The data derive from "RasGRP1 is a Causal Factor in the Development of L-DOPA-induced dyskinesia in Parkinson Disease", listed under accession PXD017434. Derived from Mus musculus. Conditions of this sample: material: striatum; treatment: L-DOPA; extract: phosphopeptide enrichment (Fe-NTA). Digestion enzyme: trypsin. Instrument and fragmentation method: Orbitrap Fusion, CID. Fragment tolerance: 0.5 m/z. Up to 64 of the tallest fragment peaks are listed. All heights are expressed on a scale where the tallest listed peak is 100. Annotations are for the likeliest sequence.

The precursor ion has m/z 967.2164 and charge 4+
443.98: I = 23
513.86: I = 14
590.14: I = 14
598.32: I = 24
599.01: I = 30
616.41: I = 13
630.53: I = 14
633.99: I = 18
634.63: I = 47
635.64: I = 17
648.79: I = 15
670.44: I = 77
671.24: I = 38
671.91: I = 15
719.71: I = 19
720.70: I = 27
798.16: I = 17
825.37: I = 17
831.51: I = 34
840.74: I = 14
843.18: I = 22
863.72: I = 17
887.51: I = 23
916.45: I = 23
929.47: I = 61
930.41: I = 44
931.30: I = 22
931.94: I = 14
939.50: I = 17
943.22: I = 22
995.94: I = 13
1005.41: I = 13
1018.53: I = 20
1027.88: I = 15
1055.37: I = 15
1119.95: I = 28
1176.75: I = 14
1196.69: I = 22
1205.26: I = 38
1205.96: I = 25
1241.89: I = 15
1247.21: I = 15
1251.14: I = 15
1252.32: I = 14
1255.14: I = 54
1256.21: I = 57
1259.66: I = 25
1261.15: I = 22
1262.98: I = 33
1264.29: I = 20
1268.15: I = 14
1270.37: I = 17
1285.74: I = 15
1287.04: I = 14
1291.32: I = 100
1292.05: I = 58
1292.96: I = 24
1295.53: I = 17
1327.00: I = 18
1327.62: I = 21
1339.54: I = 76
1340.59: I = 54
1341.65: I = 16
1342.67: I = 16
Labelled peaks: y9+ at 887.51 | y13+ at 1339.54 | y13++ at 670.44 | y23++ at 1176.75 | y24++ at 1205.26 | y25++ at 1262.98 | y26++ at 1291.32 | y27++ at 1327.00 | b4+ at 598.32 | b7+ at 929.47 | b11+ at 1285.74 | b12+ at 1342.67 | b24++ at 1264.29 | b24-H2O++ at 1255.14 | b7+ isotope at 930.41 | y13+ isotope at 1340.59
Top hit: [TMT6plex]-VGLVEDSPSTAGDGDDSPVVSLTVPSTS[Phospho]PPSSSGLSR [likely, 65%]; or [TMT6plex]-VGLVEDSPSTAGDGDDSPVVSLTVPST[Phospho]SPPSSSGLSR [long shot, 10%]; or [TMT6plex]-VGLVEDSPSTAGDGDDSPVVSLTVPS[Phospho]TSPPSSSGLSR [long shot, 10%]
The doubt is over which residue is modified.